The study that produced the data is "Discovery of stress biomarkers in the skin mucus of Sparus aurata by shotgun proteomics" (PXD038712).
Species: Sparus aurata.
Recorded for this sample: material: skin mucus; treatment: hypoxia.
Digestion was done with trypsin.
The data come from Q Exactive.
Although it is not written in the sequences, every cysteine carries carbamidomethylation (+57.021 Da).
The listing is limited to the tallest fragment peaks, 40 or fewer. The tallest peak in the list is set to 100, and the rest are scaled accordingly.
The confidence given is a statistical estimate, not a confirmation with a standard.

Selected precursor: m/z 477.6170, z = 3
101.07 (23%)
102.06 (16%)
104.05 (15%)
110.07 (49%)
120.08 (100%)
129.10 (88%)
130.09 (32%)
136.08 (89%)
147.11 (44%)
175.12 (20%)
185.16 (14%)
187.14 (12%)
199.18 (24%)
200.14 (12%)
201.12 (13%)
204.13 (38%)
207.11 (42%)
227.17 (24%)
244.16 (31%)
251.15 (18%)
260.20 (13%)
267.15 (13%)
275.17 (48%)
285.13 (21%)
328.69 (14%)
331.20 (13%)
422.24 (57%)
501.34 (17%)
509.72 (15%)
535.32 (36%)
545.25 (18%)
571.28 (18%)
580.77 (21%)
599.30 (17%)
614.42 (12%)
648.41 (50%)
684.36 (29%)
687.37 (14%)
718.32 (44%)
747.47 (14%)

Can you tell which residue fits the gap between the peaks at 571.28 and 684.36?
That is a gap of 113.08, so it matches leucine or isoleucine (L/I) (residue mass 113.08).

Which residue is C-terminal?
It is lysine (K).

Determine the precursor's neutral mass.
It comes to 1429.829 Da, via (m/z − 1.00728) × 3.

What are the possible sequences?
AKQDQLVLIFAGK (prob. 0.99)

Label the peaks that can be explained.
y1 (147.11), y2 (204.13), y3 (275.17), y4 (422.24), y5 (535.32), y6 (648.41), y7 (747.47), b2 (200.14), b5 (571.28), b6 (684.36), y1-H2O (129.10), y1-NH3 (130.09), int LI-CO (199.18), int LI (227.17), Imm-Q (101.07), Imm-F (120.08)

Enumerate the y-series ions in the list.
y1, y2, y3, y4, y5, y6 and y7.

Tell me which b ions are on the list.
b2, b5 and b6.

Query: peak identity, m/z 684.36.
What appears at m/z 684.36 is b6, namely the first 6 residues (AKQDQL), charge 1+.